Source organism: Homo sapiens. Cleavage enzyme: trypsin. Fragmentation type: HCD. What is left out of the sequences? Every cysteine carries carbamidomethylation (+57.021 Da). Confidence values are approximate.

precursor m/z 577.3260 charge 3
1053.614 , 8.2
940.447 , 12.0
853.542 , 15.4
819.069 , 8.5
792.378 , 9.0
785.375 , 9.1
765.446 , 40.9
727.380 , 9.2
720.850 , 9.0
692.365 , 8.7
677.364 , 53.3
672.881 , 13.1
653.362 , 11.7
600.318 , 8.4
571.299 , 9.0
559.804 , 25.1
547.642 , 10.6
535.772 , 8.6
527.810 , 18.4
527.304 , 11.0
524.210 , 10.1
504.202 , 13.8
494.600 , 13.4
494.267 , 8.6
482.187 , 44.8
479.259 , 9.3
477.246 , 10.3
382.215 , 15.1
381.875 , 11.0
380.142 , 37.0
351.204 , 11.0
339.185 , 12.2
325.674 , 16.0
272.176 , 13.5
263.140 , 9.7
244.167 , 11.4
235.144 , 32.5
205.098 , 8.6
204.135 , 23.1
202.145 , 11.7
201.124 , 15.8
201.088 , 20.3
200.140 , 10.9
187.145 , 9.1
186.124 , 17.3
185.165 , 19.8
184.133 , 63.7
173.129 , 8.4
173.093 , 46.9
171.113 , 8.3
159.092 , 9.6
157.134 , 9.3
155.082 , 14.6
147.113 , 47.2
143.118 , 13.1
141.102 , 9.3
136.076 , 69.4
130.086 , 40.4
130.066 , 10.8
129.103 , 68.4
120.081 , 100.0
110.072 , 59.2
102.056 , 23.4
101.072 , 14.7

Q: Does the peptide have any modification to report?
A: No, none.

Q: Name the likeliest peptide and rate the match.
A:
#1 AEGKVRLLADPTGAFGK | 99%

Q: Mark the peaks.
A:
147.113: y1
204.135: y2
351.204: y3
479.259: y5
677.364: y7
339.185: y7 2+
672.881: y13 2+
765.446: y15 2+
201.088: b2
1053.614: b10
527.304: b10 2+
129.103: y1-H2O
130.086: y1-NH3
186.124: y2-H2O
173.093: a2
102.056: immonium E
120.081: immonium F

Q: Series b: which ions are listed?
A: b2 and b10.

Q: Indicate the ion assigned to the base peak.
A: m/z 120.081 represents immonium F, namely the immonium ion of phenylalanine.

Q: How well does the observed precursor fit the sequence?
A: Computed m/z 577.3247, giving +2.3 ppm error.